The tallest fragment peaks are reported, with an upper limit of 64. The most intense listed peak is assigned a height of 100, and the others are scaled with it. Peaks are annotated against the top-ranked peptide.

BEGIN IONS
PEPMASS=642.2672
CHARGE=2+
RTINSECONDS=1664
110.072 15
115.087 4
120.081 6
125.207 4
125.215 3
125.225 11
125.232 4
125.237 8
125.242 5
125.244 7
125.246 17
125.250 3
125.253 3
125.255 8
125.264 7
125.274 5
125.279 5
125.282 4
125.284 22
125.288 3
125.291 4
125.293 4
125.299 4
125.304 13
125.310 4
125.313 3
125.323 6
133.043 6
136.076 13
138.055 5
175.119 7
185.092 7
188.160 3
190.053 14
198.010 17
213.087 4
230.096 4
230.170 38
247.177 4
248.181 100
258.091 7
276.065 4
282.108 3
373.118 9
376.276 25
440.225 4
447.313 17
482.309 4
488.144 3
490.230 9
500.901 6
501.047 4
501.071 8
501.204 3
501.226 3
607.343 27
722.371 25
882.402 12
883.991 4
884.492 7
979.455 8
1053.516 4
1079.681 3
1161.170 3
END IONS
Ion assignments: 376.28 y1 +K[TMT6plex], 447.31 y2 +A, 607.34 y3 +C[Carbamidomethyl], 722.37 y4 +D, 882.40 y5 +C[Carbamidomethyl], 979.46 y6 +P, 490.23 y6^2, 190.05 b1 +[Acetyl]-M[Oxidation], 373.12 internal DPC[Carbamidomethyl], 488.14 internal DPC[Carbamidomethyl]D, 133.04 imm. C(cam), 230.17 cleaved tag
Proposed peptide: [Acetyl]-M[Oxidation]DPC[Carbamidomethyl]DC[Carbamidomethyl]AK[TMT6plex], very high, 99%
Chemical formula: C47[13C]4H83N12[15N]O19S3
Mass error: +0.3 ppm
Bonds covered: 7 of 7
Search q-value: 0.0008
Residues the ladder does not order: none

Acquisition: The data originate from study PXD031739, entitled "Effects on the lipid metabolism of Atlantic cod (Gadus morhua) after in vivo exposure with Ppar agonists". In terms of species, the sample is from Gadus morhua. Juvenile male Atlantic cod were injected with the Ppar agonists WY-14,643 or GW501516 at low and high dose, or with solvent control. Liver proteomics with TMT 10-plex labelling was used to study effects on lipid metabolism. Liver lysed in urea, trypsin digested, TMT 10-plex labelled, high-pH reversed-phase fractionated into 8 fractions, 2-hour nano-LC gradient, Q Exactive HF. Sample conditions: material: liver. Digestion: trypsin. Fragmentation = HCD.